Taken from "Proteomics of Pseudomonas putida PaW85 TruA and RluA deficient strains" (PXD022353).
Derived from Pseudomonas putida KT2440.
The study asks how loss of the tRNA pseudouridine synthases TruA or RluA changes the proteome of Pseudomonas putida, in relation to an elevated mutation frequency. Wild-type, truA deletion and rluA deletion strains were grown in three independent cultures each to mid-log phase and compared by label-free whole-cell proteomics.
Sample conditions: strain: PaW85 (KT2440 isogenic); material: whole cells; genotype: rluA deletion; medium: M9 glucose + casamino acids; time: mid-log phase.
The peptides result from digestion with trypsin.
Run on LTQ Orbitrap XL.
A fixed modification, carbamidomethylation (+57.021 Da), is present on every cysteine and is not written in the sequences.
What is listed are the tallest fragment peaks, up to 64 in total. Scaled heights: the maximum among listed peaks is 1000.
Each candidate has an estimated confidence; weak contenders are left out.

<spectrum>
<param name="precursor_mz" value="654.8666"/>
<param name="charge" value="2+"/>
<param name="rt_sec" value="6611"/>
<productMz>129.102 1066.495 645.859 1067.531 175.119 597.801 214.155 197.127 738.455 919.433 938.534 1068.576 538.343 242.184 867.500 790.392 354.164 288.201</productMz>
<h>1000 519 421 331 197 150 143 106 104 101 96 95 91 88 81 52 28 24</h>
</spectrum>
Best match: QLEAESIHIIR, 99%
Modifications: none; Chemical formula: C57H97N17O18; Calculated monoisotopic mass: 1307.7197 Da; Backbone bonds with an ion: 6 of 10; Protein: Sulfate adenylyltransferase subunit 2 (cysD, Q88NA9); Precursor neutral mass: 1307.719 Da; Order taken from the database: Q1-E3, S6-I7, H8-I9
Labelled peaks: [(175.119, "y1 +R"), (288.201, "y2 +I"), (538.343, "y4 +HI"), (738.455, "y6 +SI"), (867.500, "y7 +E"), (938.534, "y8 +A"), (354.164, "b3-NH3"), (214.155, "a2"), (645.859, "parent-H2O^2")]